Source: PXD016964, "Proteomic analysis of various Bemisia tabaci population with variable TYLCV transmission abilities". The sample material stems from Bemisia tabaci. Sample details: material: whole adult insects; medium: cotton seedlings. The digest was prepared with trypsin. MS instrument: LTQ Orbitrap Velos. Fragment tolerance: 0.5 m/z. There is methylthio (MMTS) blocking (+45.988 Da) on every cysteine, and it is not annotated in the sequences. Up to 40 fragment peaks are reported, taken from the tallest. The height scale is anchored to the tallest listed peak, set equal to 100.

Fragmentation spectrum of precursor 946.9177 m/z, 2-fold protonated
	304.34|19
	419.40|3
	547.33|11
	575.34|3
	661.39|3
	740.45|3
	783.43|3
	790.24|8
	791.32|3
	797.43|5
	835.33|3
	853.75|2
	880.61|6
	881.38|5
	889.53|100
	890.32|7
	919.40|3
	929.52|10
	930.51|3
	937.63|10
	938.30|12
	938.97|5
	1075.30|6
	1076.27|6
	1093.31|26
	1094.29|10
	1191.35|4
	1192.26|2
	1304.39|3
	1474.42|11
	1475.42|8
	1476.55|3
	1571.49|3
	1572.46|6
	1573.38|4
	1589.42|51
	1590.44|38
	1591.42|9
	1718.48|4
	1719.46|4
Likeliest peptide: DALNSALDEEMERDER [0.99]
Calculated monoisotopic mass: 1891.8218 Da
Precursor error: -0.5 ppm
Matched intensity: 85%
Bonds covered: 12 of 15
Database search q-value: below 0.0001
Interpreted peaks: 304.34 y(2) | 575.34 y(4) | 835.33 y(6) | 1093.31 y(8) | 547.33 y(8)^2 | 661.39 y(10)^2 | 740.45 y(12)^2 | 797.43 y(13)^2 | 853.75 y(14)^2 | 889.53 y(15)^2 | 929.52 b(9) | 1474.42 b(13) | 1589.42 b(14) | 1718.48 b(15) | 1075.30 y(8)-18 | 1076.27 y(8)-17 | 1191.35 y(9)-17 | 1304.39 y(10)-17 | 1571.49 b(14)-18 | 1572.46 b(14)-17 | 937.63 precursor-18^2 | 930.51 b(9) iso1 | 1094.29 y(8) iso1 | 1192.26 y(9)-17 iso1 | 1475.42 b(13) iso1 | 1573.38 b(14)-17 iso1 | 1590.44 b(14) iso1 | 1719.46 b(15) iso1